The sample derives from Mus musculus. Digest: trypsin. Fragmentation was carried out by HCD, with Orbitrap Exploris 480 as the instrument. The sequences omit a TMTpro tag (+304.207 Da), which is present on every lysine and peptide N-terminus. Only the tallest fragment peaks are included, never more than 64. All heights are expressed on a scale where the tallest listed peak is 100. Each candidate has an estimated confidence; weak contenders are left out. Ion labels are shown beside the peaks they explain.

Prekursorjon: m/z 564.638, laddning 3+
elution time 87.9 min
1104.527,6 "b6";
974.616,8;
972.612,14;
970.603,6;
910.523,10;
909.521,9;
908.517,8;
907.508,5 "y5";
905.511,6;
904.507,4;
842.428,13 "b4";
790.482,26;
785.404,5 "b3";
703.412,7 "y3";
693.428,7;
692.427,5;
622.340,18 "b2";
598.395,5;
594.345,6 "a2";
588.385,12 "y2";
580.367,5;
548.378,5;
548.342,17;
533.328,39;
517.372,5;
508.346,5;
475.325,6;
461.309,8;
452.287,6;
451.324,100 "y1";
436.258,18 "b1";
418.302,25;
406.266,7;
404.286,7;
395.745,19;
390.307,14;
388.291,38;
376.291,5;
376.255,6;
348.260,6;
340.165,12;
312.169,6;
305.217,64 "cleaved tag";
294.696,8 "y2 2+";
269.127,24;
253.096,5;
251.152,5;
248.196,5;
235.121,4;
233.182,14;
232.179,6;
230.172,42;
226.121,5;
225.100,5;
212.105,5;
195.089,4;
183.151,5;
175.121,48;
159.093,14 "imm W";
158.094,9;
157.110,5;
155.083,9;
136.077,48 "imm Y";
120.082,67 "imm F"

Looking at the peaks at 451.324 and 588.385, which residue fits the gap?
Peak-to-peak difference 137.061; matches histidine (H), residue mass 137.059.

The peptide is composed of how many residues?
The peptide has 8 residues.

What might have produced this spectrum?
MWYGFDHK (prob. 0.99)

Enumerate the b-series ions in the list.
b1, b2, b3, b4 and b6.